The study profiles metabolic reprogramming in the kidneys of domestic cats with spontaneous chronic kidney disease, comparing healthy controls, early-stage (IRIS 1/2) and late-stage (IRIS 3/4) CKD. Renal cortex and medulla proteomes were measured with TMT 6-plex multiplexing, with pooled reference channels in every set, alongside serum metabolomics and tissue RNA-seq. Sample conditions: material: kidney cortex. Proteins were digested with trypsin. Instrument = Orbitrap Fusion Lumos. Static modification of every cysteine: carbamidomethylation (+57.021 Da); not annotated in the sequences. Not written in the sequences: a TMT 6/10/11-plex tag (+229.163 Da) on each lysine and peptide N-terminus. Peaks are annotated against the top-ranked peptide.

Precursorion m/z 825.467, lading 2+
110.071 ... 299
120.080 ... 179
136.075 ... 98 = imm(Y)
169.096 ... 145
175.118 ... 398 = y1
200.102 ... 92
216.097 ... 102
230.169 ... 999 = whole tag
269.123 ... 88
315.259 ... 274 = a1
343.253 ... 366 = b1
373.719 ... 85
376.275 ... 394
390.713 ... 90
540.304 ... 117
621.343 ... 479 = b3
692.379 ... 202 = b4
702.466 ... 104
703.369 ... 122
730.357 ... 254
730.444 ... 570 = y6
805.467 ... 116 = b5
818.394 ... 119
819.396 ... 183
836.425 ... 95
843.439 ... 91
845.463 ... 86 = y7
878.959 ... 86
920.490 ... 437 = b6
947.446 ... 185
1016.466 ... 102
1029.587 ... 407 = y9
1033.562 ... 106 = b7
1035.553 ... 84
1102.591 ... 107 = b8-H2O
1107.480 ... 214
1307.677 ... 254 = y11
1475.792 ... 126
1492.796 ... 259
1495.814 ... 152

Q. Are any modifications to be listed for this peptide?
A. None.

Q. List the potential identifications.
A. IYDALDISLIER 99%

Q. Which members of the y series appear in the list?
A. y1, y6, y7, y9 and y11.

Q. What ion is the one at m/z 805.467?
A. The signal at m/z 805.467 corresponds to b5, namely the first 5 residues (IYDAL), charge 1+.